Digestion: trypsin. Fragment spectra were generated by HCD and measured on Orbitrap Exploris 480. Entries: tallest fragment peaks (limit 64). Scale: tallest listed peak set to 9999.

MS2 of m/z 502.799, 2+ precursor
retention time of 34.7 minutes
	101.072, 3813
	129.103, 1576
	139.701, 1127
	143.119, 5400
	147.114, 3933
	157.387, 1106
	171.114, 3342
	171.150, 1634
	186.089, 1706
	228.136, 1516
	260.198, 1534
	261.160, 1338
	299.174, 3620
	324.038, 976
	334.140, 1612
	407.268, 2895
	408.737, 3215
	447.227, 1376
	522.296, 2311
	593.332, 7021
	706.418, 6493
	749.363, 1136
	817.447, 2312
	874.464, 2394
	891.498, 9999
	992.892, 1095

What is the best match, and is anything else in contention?
LGQLADFLK (0.99)

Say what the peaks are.
101.07 (imm(Q)), 129.10 (y1-H2O), 143.12 (a2), 147.11 (y1), 171.11 (b2), 186.09 (internal GQ), 260.20 (y2), 261.16 (internal FL), 299.17 (b3), 334.14 (internal ADF), 407.27 (y3), 408.74 (y7-H2O++), 447.23 (internal LADF), 522.30 (y4), 593.33 (y5), 706.42 (y6), 817.45 (y7-NH3), 891.50 (y8)

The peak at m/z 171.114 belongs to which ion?
That's b2 at m/z 171.114, in other words the first 2 residues (LG), charge 1+.

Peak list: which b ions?
b2 and b3.